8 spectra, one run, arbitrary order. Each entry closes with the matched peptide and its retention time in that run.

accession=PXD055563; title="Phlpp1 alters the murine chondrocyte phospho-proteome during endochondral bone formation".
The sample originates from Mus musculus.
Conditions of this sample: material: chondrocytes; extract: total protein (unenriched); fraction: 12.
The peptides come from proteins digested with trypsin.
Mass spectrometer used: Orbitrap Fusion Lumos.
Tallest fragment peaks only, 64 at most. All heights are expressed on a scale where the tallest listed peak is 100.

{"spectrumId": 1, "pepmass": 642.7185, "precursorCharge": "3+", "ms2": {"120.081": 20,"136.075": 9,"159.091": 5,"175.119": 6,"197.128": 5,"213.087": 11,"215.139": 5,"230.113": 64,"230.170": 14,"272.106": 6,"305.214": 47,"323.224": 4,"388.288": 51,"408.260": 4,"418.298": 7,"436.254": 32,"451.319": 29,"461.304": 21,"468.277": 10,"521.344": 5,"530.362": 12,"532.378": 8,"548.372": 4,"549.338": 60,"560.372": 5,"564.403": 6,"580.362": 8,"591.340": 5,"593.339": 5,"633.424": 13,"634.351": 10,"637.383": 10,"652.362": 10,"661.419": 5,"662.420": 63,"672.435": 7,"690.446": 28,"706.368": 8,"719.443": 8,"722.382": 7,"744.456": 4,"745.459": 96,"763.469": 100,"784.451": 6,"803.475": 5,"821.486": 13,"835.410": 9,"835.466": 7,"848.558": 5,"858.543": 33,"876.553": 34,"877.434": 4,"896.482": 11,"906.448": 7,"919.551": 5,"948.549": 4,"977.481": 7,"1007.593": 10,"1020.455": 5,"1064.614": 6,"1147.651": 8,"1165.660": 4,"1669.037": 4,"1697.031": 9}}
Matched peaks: 230.113 is y2, 919.551 is y6, 436.254 is b1, 549.338 is b2, 662.420 is b3, 763.469 is b4, 876.553 is b5, 1007.593 is b6, 1064.614 is b7, 1165.660 is b8, 1697.031 is b10, 213.087 is y2-NH3, 744.456 is y4-NH3, 745.459 is b4-H2O, 858.543 is b5-H2O, 1147.651 is b8-H2O, 408.260 is a1, 521.344 is a2, 848.558 is a5, 1669.037 is a10, 197.128 is int IT-H2O, 215.139 is int IT, 530.362 is int K[+304.2071]P, 532.378 is int VK[+304.2071], 633.424 is int TVK[+304.2071], 690.446 is int GTVK[+304.2071], 305.214 is tag ion
Top candidate: [+304.2071]-MLITIMGTVK[+304.2071]PN
Posterior probability: 99%
RT (min): 115.4

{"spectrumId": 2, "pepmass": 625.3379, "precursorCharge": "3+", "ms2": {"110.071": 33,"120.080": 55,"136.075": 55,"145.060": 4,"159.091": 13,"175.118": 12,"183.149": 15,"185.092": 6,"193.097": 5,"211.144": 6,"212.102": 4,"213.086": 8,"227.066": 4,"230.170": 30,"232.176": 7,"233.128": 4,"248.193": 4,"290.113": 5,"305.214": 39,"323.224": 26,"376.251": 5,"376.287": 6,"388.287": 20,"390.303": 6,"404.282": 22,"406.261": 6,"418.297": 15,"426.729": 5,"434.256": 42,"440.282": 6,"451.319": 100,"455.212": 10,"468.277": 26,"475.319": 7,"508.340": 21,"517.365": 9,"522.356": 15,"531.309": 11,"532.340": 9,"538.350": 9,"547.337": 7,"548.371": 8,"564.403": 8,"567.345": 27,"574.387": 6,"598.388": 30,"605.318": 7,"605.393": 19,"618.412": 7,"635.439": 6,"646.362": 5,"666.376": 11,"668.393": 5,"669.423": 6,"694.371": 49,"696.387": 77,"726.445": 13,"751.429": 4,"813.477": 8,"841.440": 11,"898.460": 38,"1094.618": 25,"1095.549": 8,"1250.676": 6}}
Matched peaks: 451.319 is y1, 598.388 is y2, 669.423 is y3, 726.445 is y4, 813.477 is y5, 434.256 is b1, 531.309 is b2, 694.371 is b3, 841.440 is b4, 898.460 is b5, 406.261 is a1, 666.376 is a3, 145.060 is int SG, 120.080 is imm. F, 136.075 is imm. Y, 305.214 is tag ion
Top candidate: [+304.2071]-EPYFGYSGAFK[+304.2071]
Posterior probability: 99%
RT (min): 92.6

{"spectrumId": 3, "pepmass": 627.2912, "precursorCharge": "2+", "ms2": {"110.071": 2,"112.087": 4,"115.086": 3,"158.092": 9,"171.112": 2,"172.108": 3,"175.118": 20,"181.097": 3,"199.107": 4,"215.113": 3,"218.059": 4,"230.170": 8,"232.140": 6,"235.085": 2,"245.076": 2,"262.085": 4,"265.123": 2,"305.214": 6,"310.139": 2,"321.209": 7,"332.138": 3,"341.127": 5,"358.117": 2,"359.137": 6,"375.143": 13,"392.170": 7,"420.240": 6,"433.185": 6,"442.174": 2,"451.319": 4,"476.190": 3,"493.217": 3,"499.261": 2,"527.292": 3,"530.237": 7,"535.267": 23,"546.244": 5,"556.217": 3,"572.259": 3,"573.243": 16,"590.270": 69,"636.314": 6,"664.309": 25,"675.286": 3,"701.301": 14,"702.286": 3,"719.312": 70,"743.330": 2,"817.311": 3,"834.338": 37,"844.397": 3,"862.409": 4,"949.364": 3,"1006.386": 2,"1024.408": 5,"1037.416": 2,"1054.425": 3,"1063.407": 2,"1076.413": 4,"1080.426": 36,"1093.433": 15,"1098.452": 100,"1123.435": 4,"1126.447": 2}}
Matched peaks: 175.118 is y1, 232.140 is y2, 392.170 is y3, 493.217 is y4, 590.270 is y5, 719.312 is y6, 834.338 is y7, 420.240 is b1, 535.267 is b2, 664.309 is b3, 862.409 is b5, 158.092 is y1-NH3, 215.113 is y2-NH3, 375.143 is y3-NH3, 476.190 is y4-NH3, 572.259 is y5-H2O, 573.243 is y5-NH3, 701.301 is y6-H2O, 702.286 is y6-NH3, 817.311 is y7-NH3, 844.397 is b5-H2O, 636.314 is a3, 171.112 is int PT-CO, 181.097 is int PT-H2O, 199.107 is int PT, 218.059 is int C[+57.0215]G, 245.076 is int DE, 262.085 is int TC[+57.0215], 341.127 is int PTC[+57.0215]-H2O, 359.137 is int PTC[+57.0215], 112.087 is imm. R-NH3, 305.214 is tag ion
Top candidate: [+304.2071]-DDEPTC[+57.0215]GR
Posterior probability: 99%
RT (min): 23.3

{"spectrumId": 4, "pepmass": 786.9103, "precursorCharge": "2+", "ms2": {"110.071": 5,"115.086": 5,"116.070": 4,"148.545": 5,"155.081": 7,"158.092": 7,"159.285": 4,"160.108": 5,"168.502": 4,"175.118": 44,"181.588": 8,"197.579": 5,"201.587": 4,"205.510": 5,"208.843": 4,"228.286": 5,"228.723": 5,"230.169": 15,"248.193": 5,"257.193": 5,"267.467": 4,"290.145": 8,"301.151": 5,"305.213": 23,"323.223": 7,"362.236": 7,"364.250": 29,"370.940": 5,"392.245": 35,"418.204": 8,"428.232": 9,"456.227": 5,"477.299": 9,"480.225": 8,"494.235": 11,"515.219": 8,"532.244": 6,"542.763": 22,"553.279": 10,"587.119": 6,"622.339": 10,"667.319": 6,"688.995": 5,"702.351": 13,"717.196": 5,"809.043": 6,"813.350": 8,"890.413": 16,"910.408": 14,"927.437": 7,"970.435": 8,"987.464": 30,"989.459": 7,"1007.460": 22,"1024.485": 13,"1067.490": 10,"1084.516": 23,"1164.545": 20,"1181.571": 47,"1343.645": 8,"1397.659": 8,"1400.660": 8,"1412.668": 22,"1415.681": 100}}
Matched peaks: 175.118 is y1, 290.145 is y2, 418.204 is y3, 532.244 is y4, 702.351 is y6, 890.413 is y8, 987.464 is y9, 494.235 is y9^2, 1084.516 is y10, 542.763 is y10^2, 1181.571 is y11, 392.245 is b1, 158.092 is y1-NH3, 515.219 is y4-NH3, 970.435 is y9-NH3, 1067.490 is y10-NH3, 1164.545 is y11-NH3, 364.250 is a1, 155.081 is int PG, 456.227 is int PGMGL, 480.225 is int PPPGM, 553.279 is int PPGMGL, 305.213 is tag ion
Top candidate: [+304.2071]-SPPPGMGLNQN[+0.9840]R
Posterior probability: 99%
RT (min): 55.2

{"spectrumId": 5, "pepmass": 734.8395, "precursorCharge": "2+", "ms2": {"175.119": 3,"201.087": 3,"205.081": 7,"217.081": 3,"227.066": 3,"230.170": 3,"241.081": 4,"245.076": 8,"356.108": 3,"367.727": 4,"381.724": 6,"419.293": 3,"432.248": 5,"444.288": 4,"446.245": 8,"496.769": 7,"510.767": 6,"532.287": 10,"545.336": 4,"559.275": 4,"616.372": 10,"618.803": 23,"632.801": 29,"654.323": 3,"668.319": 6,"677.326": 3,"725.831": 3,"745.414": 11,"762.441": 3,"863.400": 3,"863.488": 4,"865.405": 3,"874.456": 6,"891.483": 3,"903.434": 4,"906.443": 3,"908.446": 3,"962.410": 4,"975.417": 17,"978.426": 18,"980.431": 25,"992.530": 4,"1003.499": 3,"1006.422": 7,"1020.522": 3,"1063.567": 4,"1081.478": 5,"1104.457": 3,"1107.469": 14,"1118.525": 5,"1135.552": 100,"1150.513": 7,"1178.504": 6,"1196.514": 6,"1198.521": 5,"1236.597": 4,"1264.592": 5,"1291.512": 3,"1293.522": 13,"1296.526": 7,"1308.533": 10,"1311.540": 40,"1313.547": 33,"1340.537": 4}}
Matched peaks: 205.081 is y2, 762.441 is b4, 891.483 is b5, 446.245 is b5^2, 1020.522 is b6, 510.767 is b6^2, 1135.552 is b7, 1264.592 is b8, 632.801 is b8^2, 668.319 is b9^2, 545.336 is b2-NH3, 616.372 is b3-NH3, 745.414 is b4-NH3, 874.456 is b5-NH3, 1003.499 is b6-NH3, 1118.525 is b7-NH3, 559.275 is b7-H2O^2, 863.488 is a5, 992.530 is a6, 1236.597 is a8, 725.831 is prec-H2O^2
Top candidate: [+304.2071]-RTAEEEDEAD
Posterior probability: 99%
RT (min): 22.2

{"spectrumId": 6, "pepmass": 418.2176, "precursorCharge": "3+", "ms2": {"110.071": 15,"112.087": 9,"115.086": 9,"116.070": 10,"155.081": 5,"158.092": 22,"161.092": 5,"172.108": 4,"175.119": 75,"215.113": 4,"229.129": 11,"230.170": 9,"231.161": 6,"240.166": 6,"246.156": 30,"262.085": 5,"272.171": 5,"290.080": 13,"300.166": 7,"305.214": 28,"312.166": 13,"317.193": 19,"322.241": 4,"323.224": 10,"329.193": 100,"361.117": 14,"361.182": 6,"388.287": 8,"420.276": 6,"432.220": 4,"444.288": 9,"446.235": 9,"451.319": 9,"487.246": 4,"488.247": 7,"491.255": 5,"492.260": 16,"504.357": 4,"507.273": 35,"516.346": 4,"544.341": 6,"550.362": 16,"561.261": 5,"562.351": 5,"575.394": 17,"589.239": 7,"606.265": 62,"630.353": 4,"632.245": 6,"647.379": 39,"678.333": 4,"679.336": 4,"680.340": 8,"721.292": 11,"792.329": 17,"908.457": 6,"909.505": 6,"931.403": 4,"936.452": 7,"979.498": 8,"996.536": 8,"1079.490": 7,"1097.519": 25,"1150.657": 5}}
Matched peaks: 175.119 is y1, 246.156 is y2, 317.193 is y3, 446.235 is y4, 606.265 is y5, 721.292 is y6, 792.329 is y7, 231.161 is b1^2, 647.379 is b3, 936.452 is b5, 158.092 is y1-NH3, 229.129 is y2-NH3, 300.166 is y3-NH3, 589.239 is y5-NH3, 630.353 is b3-NH3, 504.357 is a2, 908.457 is a5, 361.117 is int C[+57.0215]EA, 112.087 is imm. R-NH3, 305.214 is tag ion
Top candidate: [+304.2071]-RAN[+0.9840]C[+57.0215]EAAR
Posterior probability: 99%
RT (min): 15.6

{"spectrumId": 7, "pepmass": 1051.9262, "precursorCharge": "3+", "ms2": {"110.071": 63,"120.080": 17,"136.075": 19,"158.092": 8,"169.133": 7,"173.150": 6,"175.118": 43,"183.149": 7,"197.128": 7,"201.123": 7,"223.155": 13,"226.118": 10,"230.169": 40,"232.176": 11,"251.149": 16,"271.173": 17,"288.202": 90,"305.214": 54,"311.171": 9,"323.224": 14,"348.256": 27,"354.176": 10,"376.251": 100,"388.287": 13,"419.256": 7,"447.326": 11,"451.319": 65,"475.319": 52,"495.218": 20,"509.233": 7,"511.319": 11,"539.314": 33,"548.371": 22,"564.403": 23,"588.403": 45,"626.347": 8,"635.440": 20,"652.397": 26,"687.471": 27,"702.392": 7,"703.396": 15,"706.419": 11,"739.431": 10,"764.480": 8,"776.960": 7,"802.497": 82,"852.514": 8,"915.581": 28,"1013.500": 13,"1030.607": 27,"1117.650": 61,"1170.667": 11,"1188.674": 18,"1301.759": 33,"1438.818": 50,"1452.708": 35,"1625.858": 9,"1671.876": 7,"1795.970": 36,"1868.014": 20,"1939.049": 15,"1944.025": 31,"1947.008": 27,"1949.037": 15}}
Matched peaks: 451.319 is y1, 564.403 is y2, 635.440 is y3, 764.480 is y4, 1117.650 is y8, 376.251 is b1, 475.319 is b2, 588.403 is b3, 687.471 is b4, 802.497 is b5, 915.581 is b6, 1030.607 is b7, 1188.674 is b9, 1301.759 is b10, 1438.818 is b11, 1795.970 is b14, 1170.667 is b9-H2O, 348.256 is a1, 447.326 is a2, 169.133 is int VP-CO, 197.128 is int VP, 223.155 is int LH-CO, 226.118 is int PGA, 251.149 is int LH, 354.176 is int PGAQ, 495.218 is int HIED, 110.071 is imm. H, 305.214 is tag ion
Top candidate: [+304.2071]-AVLVDLN[+0.9840]GTLHIEDAAVPGAQEALK[+304.2071]
Posterior probability: 99%
RT (min): 109.0

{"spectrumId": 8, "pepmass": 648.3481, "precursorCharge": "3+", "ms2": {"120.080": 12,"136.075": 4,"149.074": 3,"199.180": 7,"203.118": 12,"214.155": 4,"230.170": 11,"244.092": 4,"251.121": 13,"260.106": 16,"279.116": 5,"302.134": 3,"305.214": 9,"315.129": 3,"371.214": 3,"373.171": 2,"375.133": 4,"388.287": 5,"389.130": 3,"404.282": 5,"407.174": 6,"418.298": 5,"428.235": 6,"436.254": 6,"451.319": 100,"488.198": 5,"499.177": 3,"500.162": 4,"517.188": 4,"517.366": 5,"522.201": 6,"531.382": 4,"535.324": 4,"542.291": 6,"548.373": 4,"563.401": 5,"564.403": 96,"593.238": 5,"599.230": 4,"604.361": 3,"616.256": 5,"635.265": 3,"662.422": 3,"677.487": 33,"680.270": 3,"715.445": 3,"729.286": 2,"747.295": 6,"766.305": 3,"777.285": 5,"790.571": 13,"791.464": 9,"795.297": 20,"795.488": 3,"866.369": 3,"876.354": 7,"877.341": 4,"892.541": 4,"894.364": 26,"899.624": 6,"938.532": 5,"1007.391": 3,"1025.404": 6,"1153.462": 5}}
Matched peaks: 451.319 is y1, 564.403 is y2, 677.487 is y3, 790.571 is y4, 279.116 is b2, 407.174 is b3, 522.201 is b4, 593.238 is b5, 680.270 is b6, 795.297 is b7, 894.364 is b8, 1025.404 is b9, 1153.462 is b10, 777.285 is b7-H2O, 876.354 is b8-H2O, 877.341 is b8-NH3, 1007.391 is b9-H2O, 251.121 is a2, 866.369 is a8, 244.092 is int QD, 260.106 is int MQ, 302.134 is int SDV, 315.129 is int QDA, 373.171 is int ASDV, 375.133 is int MQD, 389.130 is int DASD, 120.080 is imm. F, 305.214 is tag ion
Top candidate: FMQDASDVMQLLLK[+304.2071]
Posterior probability: 99%
RT (min): 122.3